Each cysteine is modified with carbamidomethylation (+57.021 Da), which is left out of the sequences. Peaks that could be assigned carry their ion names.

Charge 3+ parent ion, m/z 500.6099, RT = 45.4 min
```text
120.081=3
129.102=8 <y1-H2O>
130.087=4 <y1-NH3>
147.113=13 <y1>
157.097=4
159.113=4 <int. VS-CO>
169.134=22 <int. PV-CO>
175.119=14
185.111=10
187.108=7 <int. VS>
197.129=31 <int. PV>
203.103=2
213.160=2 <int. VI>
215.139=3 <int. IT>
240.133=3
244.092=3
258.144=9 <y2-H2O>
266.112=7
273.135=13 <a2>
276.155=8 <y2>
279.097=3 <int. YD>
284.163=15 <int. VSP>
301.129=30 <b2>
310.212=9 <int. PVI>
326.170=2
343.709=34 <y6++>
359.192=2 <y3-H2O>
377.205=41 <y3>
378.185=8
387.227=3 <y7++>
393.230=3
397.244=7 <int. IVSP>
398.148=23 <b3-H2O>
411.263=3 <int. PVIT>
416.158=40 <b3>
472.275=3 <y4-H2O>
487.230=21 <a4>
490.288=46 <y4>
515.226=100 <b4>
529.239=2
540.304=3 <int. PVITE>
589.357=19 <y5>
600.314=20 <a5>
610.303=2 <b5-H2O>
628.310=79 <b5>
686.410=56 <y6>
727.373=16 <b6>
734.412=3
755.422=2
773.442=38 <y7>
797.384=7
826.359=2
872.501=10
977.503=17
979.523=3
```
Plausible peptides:
1. HYDVIVSPVITEK | firm
Modified residues: none
Intensity explained: 88%
Backbone bonds with an ion: 11 of 12
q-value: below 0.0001
Protein: Large ribosomal subunit protein uL23 (rplW, Q57CR0)

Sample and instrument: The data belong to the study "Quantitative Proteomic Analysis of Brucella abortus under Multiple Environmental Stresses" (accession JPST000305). The biological material was derived from Brucella abortus. Recorded for this sample: strain: 104-M; material: cells. Enzymatic digestion was performed using trypsin. What were the spectra measured on? Q Exactive.